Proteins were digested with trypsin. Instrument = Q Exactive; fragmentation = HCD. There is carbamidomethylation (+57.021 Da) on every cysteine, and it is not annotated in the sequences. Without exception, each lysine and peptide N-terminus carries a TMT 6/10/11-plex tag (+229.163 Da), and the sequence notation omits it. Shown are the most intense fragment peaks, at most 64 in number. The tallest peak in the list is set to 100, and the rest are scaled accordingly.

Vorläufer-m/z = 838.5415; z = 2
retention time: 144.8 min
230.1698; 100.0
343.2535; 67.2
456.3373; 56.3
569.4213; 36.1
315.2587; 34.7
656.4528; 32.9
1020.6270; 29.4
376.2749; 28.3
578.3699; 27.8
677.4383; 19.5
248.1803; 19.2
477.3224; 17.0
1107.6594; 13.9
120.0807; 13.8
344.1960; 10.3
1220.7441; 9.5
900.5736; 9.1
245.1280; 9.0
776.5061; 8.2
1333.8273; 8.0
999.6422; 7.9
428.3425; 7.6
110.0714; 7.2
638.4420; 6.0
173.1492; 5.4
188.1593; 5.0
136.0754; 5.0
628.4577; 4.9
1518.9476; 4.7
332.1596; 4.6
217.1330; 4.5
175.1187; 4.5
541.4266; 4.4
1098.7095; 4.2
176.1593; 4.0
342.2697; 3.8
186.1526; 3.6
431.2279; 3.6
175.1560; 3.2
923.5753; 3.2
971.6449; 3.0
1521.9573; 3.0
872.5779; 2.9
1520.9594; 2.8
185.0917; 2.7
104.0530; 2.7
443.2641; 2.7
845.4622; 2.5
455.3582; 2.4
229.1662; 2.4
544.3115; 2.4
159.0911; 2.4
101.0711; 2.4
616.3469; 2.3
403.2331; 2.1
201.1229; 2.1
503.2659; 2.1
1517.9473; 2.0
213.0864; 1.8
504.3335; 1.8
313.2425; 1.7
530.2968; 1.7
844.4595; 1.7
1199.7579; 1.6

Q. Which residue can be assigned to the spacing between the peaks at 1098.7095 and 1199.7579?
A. That is a gap of 101.0484, so it matches threonine (T) (residue mass 101.0477).

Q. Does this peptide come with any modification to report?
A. None to report.

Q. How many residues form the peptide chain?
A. Peptide length = 11 residues.

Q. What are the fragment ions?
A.
* 120.0807 = imm F
* 185.0917 = int(SP)
* 201.1229 = int(LS)
* 217.1330 = int(PF-CO)
* 230.1698 = whole tag
* 245.1280 = int(PF)
* 315.2587 = a_1
* 332.1596 = int(SPF)
* 343.2535 = b_1
* 344.1960 = int(PFV)
* 376.2749 = y_1
* 428.3425 = a_2
* 431.2279 = int(SPFV)
* 443.2641 = int(PFVV)
* 456.3373 = b_2
* 477.3224 = y_2
* 541.4266 = a_3
* 544.3115 = int(PFVVT)
* 569.4213 = b_3
* 578.3699 = y_3
* 628.4577 = a_4
* 638.4420 = b_4-H2O
* 656.4528 = b_4
* 677.4383 = y_4
* 776.5061 = y_5
* 872.5779 = a_6
* 900.5736 = b_6
* 923.5753 = y_6
* 971.6449 = a_7
* 999.6422 = b_7
* 1020.6270 = y_7
* 1098.7095 = b_8
* 1107.6594 = y_8
* 1199.7579 = b_9
* 1220.7441 = y_9
* 1333.8273 = y_10

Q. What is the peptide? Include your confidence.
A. IILSPFVVTTK
Match confidence: 0.99